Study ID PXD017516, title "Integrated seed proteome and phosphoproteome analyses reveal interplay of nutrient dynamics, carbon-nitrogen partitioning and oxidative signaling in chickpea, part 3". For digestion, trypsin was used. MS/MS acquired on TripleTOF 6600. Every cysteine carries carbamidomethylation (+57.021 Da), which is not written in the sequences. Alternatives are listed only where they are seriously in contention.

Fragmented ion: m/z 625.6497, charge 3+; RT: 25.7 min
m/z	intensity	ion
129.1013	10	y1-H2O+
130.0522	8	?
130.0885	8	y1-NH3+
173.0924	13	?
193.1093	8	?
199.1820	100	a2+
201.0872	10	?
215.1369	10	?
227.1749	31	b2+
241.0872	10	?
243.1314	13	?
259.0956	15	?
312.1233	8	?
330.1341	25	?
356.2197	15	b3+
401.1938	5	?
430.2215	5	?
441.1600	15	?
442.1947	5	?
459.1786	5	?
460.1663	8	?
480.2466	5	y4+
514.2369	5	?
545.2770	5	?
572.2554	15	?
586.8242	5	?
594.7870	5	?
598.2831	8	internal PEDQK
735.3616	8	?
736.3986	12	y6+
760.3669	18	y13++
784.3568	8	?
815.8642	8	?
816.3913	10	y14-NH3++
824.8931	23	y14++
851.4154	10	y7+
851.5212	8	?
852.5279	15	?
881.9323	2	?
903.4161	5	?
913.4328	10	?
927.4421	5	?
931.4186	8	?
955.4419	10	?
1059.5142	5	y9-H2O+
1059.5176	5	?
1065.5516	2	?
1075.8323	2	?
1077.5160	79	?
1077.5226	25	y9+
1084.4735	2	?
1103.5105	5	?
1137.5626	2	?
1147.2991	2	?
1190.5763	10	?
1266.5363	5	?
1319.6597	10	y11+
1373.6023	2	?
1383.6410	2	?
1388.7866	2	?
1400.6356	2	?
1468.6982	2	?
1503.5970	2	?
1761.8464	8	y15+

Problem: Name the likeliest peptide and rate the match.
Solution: LIEAEELPEDQKDAFK
Posterior probability: 99%
Alternative assignments: -

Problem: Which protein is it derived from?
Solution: Protein HEAT INTOLERANT 4 (LOC101491153, A0A1S2YFF8), residues 262 to 277.

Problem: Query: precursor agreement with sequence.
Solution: By calculation the m/z is 625.6509, which means an error of -1.9 ppm.